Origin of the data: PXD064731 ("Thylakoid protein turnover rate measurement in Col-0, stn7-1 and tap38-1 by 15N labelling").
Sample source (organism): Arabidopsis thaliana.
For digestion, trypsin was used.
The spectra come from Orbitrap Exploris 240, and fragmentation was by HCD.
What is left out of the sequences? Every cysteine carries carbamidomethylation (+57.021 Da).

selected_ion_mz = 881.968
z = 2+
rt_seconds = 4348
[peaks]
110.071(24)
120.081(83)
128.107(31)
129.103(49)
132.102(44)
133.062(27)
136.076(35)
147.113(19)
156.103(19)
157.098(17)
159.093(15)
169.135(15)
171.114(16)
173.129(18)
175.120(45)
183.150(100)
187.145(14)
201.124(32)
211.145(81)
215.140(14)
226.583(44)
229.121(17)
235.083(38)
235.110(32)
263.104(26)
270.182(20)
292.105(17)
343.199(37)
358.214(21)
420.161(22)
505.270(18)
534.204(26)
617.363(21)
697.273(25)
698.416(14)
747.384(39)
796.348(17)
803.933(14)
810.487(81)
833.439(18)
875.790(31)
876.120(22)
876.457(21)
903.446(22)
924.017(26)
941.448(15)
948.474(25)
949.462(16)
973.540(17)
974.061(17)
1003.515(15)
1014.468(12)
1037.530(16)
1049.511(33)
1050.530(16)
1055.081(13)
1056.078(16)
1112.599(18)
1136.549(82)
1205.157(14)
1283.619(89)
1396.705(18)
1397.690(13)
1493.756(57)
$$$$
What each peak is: y(1) +R = 175.120, y(5) = 617.363, y(7) +TD = 833.439, y(8) +D = 948.474, y(9) +T = 1049.511, y(10) +S = 1136.549, y(11) +F = 1283.619, y(12) +L = 1396.705, y(13) +P = 1493.756, y(13)^2 = 747.384, y(14)^2 +L = 803.933, b(2) +GV = 157.098, b(3) +L = 270.182, a(2) = 129.103, internal PLF = 358.214, Imm-F = 120.081
First choice: GVLPLFSTDTDSLIER, confident, 99%
Formula: C78H127N19O27
Explained intensity: 34%
Cleavages seen: 10 of 15
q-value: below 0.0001
Measured neutral mass: 1761.921 Da
Stretches of unproven order: G1-V2, T10-D11, S12-E15